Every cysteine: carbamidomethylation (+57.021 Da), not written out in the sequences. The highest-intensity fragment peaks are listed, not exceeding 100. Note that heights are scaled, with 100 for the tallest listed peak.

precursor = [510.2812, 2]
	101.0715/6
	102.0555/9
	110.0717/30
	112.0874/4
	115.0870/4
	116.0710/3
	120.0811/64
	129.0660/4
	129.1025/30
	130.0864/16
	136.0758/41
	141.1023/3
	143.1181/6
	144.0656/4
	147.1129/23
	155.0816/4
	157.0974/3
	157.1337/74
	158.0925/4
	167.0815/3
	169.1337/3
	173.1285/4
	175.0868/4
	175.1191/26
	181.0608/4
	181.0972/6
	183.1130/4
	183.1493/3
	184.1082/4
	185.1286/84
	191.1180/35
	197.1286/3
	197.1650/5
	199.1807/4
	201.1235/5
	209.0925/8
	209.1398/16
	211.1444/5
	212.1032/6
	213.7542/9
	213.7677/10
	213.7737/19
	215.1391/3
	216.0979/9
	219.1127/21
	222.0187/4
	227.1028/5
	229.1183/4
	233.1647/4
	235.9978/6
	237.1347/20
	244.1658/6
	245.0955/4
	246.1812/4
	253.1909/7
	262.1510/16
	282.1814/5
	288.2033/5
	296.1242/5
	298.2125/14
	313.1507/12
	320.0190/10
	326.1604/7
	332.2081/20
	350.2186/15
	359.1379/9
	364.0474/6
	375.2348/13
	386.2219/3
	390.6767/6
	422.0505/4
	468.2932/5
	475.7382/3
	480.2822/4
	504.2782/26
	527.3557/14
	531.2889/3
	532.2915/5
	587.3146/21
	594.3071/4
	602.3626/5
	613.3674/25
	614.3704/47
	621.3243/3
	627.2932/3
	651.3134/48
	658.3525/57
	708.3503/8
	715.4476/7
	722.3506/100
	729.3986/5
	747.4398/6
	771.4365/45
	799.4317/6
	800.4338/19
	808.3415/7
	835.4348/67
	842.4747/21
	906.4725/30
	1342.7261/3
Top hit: LALAM[Oxidation]ELSR
Conf.: 0.99
Calculated monoisotopic mass: 1018.5481 Da
Backbone bonds with an ion: 8 of 8
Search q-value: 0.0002
Order not shown by the fragments: none
Identified fragments:
175.12 → y1+
262.15 → y2+
375.23 → y3+
504.28 → y4+
651.31 → y5+
326.16 → y5++
722.35 → y6+
835.43 → y7+
906.47 → y8+
185.13 → b2+
298.21 → b3+
158.09 → y1-NH3+
587.31 → y5-CH4SO+
658.35 → y6-CH4SO+
771.44 → y7-CH4SO+
842.47 → y8-CH4SO+
157.13 → a2+
102.06 → Imm-E
112.09 → Imm-R-NH3

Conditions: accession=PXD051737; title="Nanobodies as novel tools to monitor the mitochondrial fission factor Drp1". The sample comes from Homo sapiens. Experimental condition: strain: HEK293; material: cell lysate pull-down (bound fraction); extract: nanotrap immunoprecipitation. Digestion enzyme: trypsin. The data come from Q Exactive HF. Fragments with a clear isotope pattern were recalculated as singly charged ions.